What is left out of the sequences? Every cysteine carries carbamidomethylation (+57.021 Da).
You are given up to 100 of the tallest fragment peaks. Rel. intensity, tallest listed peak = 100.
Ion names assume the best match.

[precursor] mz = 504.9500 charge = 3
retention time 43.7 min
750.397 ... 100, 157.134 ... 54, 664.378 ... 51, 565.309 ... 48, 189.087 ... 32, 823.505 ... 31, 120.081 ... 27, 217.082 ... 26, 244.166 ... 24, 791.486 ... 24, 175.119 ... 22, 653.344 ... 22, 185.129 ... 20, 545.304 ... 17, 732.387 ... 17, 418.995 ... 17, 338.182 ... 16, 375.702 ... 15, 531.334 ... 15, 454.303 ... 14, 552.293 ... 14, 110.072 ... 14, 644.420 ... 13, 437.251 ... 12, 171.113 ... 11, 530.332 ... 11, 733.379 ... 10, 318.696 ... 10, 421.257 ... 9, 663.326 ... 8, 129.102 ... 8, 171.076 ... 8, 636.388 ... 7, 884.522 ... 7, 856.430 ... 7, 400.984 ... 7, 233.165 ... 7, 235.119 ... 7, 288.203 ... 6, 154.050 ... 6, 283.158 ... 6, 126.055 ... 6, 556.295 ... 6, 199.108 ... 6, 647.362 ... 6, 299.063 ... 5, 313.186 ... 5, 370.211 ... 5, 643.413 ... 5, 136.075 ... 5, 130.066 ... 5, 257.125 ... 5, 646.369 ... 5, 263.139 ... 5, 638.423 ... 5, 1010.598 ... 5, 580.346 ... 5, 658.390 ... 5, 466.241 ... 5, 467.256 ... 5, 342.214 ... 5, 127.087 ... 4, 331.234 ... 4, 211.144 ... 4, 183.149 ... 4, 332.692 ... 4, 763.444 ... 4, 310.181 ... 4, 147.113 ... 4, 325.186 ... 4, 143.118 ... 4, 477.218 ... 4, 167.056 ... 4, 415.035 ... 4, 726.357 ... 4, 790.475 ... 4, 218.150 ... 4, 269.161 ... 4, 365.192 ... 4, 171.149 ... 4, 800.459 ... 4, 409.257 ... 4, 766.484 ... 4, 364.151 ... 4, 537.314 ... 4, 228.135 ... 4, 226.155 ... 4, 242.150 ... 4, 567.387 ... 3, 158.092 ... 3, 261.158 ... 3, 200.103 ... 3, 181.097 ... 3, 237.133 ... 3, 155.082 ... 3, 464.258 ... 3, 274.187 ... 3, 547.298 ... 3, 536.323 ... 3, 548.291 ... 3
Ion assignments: y1 +R = 175.119, y2 +V = 274.187, y3 +F = 421.257, y4 +M = 552.293, y5 +T = 653.344, y6 +P = 750.397, y6++ = 375.702, b3 +VTH = 338.182, b4 +V = 437.251, b5 +Q = 565.309, b5++ = 283.158, b6 +V = 664.378, b6++ = 332.692, b7 +V = 763.444, y1-NH3 = 158.092, y6-H2O = 732.387, b5-H2O = 547.298, b6-H2O = 646.369, a4 = 409.257, a5 = 537.314, internal PT-CO = 171.113, internal PT-H2O = 181.097, internal PT = 199.108, internal VQ = 228.135, internal HV = 237.133, internal HVQ = 365.192, internal HVQV = 464.258, internal THVQ = 466.241, internal PTMF = 477.218, immonium H = 110.072, immonium F = 120.081
Candidate peptides: {"VTHVQVVPTMFVR": 0.99}
Calculated mass: 1511.8283 Da
Protein match: Acyl-CoA synthetase, long-chain fatty acid:CoA ligase (FRAAL1640, Q0RQ81)
Position in protein: 255-267
Species: Frankia alni
Measured neutral mass: 1511.828 Da
Probable co-eluting peptide: SEFLAQLAK/2 at m/z 503.78, with y1 = 147.113, b2 = 217.082, y2 = 218.150, y3 = 331.234, b3 = 364.151, y5 = 530.332, y6 = 643.413

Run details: Species of origin: Frankia alni ACN14a. Experimental condition: strain: ACN14a. Digestion enzyme: trypsin. The mass spectrometer was Q Exactive.